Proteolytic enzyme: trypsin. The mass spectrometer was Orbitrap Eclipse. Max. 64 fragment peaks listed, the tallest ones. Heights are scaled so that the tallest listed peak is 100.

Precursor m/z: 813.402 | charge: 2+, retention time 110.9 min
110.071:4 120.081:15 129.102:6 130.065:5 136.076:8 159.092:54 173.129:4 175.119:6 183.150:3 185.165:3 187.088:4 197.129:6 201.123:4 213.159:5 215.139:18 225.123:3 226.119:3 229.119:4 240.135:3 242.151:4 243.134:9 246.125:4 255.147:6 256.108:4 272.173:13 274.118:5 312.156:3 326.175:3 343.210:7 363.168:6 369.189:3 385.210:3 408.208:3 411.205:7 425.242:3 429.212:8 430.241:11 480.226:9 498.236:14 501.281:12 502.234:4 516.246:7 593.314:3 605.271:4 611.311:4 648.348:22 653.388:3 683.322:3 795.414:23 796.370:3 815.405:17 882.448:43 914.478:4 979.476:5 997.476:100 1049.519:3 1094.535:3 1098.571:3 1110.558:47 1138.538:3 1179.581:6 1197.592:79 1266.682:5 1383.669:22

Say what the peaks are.
  175.119 y1 +R
  272.173 y2 +P
  343.210 y3 +A
  430.241 y4 +S
  501.281 y5 +A
  648.348 y6 +F
  795.414 y7 +F
  882.448 y8 +S
  997.476 y9 +D
  1110.558 y10 +I
  1197.592 y11 +S
  1383.669 y12 +W
  243.134 b2 +EL
  429.212 b3 +W
  516.246 b4 +S
  255.147 y2-NH3
  1179.581 y11-H2O
  225.123 b2-H2O
  411.205 b3-H2O
  498.236 b4-H2O
  215.139 a2
  173.129 int SI-CO
  201.123 int SI
  229.119 int ID
  246.125 int WS-CO
  256.108 int WS-H2O
  274.118 int WS
  502.234 int WSID
  120.081 imm. F
  159.092 imm. W

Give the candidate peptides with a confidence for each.
1. ELWSIDSFFASAPR (very strong)